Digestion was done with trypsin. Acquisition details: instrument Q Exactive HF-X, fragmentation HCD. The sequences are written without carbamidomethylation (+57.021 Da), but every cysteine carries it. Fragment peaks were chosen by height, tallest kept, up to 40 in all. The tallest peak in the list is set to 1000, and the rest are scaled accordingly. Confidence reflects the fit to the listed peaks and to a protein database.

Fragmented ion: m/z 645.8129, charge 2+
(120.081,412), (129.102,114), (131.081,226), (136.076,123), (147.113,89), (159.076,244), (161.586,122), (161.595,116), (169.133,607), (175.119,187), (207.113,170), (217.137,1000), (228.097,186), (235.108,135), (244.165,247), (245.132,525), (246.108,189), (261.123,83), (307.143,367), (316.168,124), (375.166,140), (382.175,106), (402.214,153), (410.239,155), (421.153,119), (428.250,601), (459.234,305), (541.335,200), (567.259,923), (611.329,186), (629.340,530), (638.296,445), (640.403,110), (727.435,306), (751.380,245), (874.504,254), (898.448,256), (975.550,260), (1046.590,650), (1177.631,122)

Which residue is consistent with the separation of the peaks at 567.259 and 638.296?
Taking the difference yields 71.037, in agreement with alanine (A), residue mass 71.037.

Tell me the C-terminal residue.
K, that is, lysine.

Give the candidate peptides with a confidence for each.
SASFFLAPYCK
How sure: very strong

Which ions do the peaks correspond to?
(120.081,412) imm F, (129.102,114) y_1-H2O, (131.081,226) a_2, (136.076,123) imm Y, (147.113,89) y_1, (159.076,244) b_2, (161.586,122) unknown, (161.595,116) unknown, (169.133,607) unknown, (175.119,187) unknown, (207.113,170) unknown, (217.137,1000) unknown, (228.097,186) b_3-H2O, (235.108,135) unknown, (244.165,247) unknown, (245.132,525) unknown, (246.108,189) b_3, (261.123,83) unknown, (307.143,367) y_2, (316.168,124) unknown, (375.166,140) b_4-H2O, (382.175,106) internal SFF, (402.214,153) unknown, (410.239,155) unknown, (421.153,119) internal PYC, (428.250,601) unknown, (459.234,305) unknown, (541.335,200) unknown, (567.259,923) y_4, (611.329,186) unknown, (629.340,530) unknown, (638.296,445) y_5, (640.403,110) unknown, (727.435,306) unknown, (751.380,245) y_6, (874.504,254) unknown, (898.448,256) y_7, (975.550,260) unknown, (1046.590,650) unknown, (1177.631,122) unknown
Apparently also in the isolation window: IMATFSVLPSPK (2+, m/z 645.86): 244.17: y_2, 245.13: b_2, 316.17: b_3, 428.25: y_4, 541.34: y_5, 640.40: y_6, 727.44: y_7, 874.50: y_8, 975.55: y_9, 1046.59: y_10, 1177.63: y_11